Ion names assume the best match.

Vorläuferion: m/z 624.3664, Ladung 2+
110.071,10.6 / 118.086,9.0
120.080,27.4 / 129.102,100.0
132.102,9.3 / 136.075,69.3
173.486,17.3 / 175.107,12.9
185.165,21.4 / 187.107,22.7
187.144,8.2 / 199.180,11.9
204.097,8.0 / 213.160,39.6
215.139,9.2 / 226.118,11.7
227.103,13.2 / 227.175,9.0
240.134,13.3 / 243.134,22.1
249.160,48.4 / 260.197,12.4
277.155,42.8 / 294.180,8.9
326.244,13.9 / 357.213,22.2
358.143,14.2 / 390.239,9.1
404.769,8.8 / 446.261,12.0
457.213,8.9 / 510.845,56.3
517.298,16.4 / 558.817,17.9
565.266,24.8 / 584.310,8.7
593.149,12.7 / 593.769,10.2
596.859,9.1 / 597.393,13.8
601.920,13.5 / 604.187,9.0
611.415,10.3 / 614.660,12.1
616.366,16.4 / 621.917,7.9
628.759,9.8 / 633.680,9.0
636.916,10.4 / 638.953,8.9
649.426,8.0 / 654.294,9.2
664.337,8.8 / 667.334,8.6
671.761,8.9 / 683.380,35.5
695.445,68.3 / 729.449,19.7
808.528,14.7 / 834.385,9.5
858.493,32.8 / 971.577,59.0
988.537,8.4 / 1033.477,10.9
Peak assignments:
- y1, 132.102
- y2, 260.197
- y4, 446.261
- y5, 517.298
- y6, 616.366
- y7, 729.449
- y8, 858.493
- y9, 971.577
- b2, 277.155
- b3, 390.239
- b9, 988.537
- b10(2+), 558.817
- a2, 249.160
- imm. Y, 136.075
Proposed peptide: YLIEIVAGEKL 99%
Modifications: none | Theoretical neutral mass: 1246.7173 Da | Error: +0.8 ppm | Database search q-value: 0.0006 | Organism: Homo sapiens | Measured neutral mass: 1246.718 Da
Probable co-eluting peptide: ILPEMVGSM(ox)VGV (2+, m/z 624.32): y1 118.086, y2 175.107, b2 227.175, y6 565.266, b5 584.310, y7 664.337, b6 683.380

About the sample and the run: The sample derives from Homo sapiens. Conditions of this sample: run type: fraction series; strain: SK-N-MC expressing HLA-A*02:01; material: cells; health: Ewing sarcoma; treatment: interferon gamma; dose: 100 IU/mL; time: 24 h; extract: HLA class I peptides (bb7.2 immunoprecipitation); fraction: 1. The peptides were not produced by a protease digestion step. Instrument used: Orbitrap Fusion. Fragmentation used: HCD.